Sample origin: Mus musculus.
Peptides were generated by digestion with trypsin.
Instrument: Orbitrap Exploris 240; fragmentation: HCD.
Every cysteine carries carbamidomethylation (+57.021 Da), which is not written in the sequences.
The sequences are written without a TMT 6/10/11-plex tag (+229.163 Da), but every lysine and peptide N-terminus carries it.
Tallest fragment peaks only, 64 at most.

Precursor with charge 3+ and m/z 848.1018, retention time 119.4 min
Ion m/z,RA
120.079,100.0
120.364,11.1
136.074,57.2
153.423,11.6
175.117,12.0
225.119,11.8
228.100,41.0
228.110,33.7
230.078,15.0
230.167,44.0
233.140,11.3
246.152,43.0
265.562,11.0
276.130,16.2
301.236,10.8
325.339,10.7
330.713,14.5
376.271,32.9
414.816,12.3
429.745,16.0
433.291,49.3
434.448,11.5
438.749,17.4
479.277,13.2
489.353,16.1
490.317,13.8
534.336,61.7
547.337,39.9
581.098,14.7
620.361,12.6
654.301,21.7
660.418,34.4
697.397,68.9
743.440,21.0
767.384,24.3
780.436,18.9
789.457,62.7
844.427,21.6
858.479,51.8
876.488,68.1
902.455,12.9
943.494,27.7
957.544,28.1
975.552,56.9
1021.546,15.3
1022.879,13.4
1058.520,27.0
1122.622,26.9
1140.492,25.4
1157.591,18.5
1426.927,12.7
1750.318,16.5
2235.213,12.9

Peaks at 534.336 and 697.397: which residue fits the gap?
Gap 163.061: tyrosine (Y), residue mass 163.063.

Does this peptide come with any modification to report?
Yes, oxidation on M14.

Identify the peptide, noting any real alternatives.
#1 FIGLESVFQAVDYM(+15.99)YTGK | secure

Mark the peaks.
imm. F (120.079), y4 (697.397), b6 (876.488), b5 (789.457), y3 (534.336), imm. Y (136.074), b7 (975.552), b6-H2O (858.479), y2 (433.291), cleaved tag (230.167), b3 (547.337), b4 (660.418), y1 (376.271), b7-H2O (957.544), y6-CH4SO (943.494), y7-CH4SO (1058.520), b8 (1122.622), y5 (844.427), y5-CH4SO (780.436), y8-CH4SO (1157.591), internal FQ (276.130), b2 (490.317)

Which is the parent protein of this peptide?
Prostaglandin reductase-3 (Ptgr3, Q8BGC4), residues 343 to 360.

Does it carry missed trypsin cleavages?
None were missed.

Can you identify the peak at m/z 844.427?
The peak at m/z 844.427 comes from y5, that is, the last 5 residues (MYTGK), charge 1+.

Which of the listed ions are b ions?
b2, b3, b4, b5, b6, b7 and b8.